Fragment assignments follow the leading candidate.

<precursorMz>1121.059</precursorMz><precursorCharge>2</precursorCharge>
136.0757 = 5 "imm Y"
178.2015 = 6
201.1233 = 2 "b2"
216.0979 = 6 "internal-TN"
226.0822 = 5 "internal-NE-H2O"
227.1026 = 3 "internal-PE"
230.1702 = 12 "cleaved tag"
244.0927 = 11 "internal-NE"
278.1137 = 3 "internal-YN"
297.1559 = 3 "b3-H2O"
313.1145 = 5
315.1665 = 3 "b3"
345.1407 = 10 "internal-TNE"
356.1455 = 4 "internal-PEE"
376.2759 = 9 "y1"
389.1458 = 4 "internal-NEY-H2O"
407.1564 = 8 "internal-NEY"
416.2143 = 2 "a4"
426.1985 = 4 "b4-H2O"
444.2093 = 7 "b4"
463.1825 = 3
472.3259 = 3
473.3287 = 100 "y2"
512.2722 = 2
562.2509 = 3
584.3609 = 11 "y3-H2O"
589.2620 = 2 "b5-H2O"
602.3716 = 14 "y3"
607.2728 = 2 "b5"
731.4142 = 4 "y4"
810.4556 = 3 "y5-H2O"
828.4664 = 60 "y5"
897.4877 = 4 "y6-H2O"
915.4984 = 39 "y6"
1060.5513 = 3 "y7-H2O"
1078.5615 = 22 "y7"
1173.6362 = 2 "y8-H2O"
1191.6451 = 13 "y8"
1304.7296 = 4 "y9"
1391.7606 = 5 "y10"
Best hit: VTNEYNESLLYSPEEPK(tmt) [confident]
Chemical formula: C97[13C]4H154N21[15N]O35; Matched intensity: 95%; Bond coverage: 14 of 16; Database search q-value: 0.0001; Source protein: NAD kinase 2, mitochondrial (Nadk2, Q8C5H8); Position in protein: 366-382; Measured neutral mass: 2240.103 Da

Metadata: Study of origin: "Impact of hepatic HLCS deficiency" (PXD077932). Sample organism: Mus musculus. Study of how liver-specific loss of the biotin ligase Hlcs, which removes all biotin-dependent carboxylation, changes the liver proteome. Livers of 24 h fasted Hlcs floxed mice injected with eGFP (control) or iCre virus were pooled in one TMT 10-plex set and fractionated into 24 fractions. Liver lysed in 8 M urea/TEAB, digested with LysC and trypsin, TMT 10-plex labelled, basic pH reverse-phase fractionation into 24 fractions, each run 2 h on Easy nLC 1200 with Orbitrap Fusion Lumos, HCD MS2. Recorded for this sample: run type: fraction series; material: liver; genotype: Hlcs floxed; time: 24 h fasted; tmt mix: eGFP-injected control and iCre-injected Hlcs liver knockout; fraction: 9. Digested with trypsin. The instrument in this experiment was Orbitrap Fusion Lumos; ions were fragmented by HCD.